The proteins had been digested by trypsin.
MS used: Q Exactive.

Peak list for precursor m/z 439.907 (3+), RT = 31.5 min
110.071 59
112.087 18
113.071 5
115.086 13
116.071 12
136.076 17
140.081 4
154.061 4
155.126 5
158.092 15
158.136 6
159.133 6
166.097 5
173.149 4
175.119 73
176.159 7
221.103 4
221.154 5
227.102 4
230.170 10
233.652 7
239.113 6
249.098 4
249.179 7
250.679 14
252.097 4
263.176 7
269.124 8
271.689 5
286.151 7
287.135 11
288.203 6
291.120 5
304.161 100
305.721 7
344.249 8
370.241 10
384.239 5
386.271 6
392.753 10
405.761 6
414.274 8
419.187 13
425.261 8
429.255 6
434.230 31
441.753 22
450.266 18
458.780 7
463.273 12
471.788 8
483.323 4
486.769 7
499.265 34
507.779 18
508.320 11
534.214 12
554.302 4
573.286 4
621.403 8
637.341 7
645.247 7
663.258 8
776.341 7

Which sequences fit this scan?
[+229.1629]-RRLEDDER
Estimated confidence: confident, 99%
Alternative assignments: n/a

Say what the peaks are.
112.087 imm(R-NH3), 158.092 y1-NH3, 175.119 y1, 230.170 whole tag, 263.176 b2-NH3^2, 271.689 b2^2, 286.151 y2-H2O, 287.135 y2-NH3, 304.161 y2, 384.239 b4-NH3^2, 386.271 b1, 392.753 b4^2, 419.187 y3, 434.230 p-NH3^3, 441.753 b5-NH3^2, 450.266 b5^2, 499.265 b6-NH3^2, 507.779 b6^2, 534.214 y4, 645.247 y5-H2O, 663.258 y5, 776.341 y6

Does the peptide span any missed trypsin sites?
Missed sites: 2, after R1 and R2.

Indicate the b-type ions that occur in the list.
b1, b2, b4, b5 and b6.